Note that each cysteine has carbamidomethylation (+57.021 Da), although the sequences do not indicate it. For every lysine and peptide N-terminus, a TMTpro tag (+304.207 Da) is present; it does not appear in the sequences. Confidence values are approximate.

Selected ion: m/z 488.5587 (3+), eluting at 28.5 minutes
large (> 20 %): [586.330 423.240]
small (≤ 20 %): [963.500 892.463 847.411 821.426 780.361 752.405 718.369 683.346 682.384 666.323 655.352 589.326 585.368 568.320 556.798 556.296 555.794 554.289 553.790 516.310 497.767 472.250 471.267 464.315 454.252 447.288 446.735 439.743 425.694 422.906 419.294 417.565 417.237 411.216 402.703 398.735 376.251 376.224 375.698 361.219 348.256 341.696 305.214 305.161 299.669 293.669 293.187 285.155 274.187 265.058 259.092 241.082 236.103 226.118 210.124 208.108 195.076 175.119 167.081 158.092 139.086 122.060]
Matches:
- AAS(ph)PS(ph)PQSVR, 99%
Elemental formula: C49[13C]7H97N15[15N]2O24P2
Matched intensity: 32%
Cleavages seen: 7 of 9
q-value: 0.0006
Species: Homo sapiens
Precursor neutral mass: 1462.654 Da
Stretches of unproven order: P4-S5, P6-Q7
Annotation: y1 = 175.12; y2 = 274.19; y3 = 361.22; y5 = 586.33; y5^2 = 293.67; y7^2 = 425.69; b1 = 376.25; b2 = 447.29; y1-17 = 158.09; y4-18 = 471.27; y4-17 = 472.25; y5-18 = 568.32; y5-17^2 = 285.16; y6-98 = 655.35; y7-98 = 752.41; b3-98 = 516.31; b5-98 = 780.36; a1 = 348.26; a2 = 419.29; tag ion = 305.21

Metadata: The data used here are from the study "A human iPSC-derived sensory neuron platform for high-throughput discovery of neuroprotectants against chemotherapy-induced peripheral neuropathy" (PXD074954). The specimen is from Homo sapiens. SDS lysis, reduction/alkylation, methanol/chloroform precipitation, Lys-C/trypsin digestion, Fe-NTA phosphopeptide enrichment, TMTpro 18plex labelling, high-pH reversed-phase fractionation into 24 fractions, LC-MS/MS on Orbitrap Ascend. Recorded for this sample: run type: fraction series; extract: Fe-NTA phosphopeptide enrichment; fraction: 17. Proteolytic enzyme: trypsin. Fragment spectra were generated by HCD and measured on Orbitrap Ascend.